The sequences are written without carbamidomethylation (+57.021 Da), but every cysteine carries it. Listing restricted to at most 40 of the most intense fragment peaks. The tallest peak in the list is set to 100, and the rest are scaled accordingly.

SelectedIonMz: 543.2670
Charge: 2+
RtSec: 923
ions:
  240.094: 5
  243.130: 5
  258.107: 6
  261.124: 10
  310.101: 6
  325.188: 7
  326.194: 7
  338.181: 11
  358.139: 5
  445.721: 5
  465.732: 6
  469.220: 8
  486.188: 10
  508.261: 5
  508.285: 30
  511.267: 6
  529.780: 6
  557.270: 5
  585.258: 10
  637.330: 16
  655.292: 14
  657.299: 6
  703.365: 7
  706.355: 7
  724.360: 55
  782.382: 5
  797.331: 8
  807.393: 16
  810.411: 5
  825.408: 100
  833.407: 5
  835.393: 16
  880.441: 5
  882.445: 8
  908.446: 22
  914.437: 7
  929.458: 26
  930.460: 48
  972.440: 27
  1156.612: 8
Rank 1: IM[+15.9949]TSEGLYR
Estimated confidence: very high
Mods: oxidation on M2
Formula: C46H76N12O16S
Precursor error: -2.6 ppm
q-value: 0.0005
Protein: Proto-oncogene vav (Vav1, P27870)
Protein positions: 720-728
Protein's organism: Mus musculus
Observed mass: 1084.519 Da
Order not shown by the fragments: G6-L7, Y8-R9
Peak assignments:
261.12: b2
338.18: y2
508.29: y4
511.27: p-CH4SO²⁺
637.33: y5
706.36: y6-H2O
724.36: y6
807.39: y7-H2O
825.41: y7
908.45: y8-CH4SO
972.44: y8

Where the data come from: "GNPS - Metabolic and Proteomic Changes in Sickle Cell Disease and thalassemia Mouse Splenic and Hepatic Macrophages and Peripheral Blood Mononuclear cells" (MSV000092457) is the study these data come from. organism=Mus musculus. Enzymatic digestion was performed using trypsin. Tandem mass spectra were obtained on timsTOF Pro 2.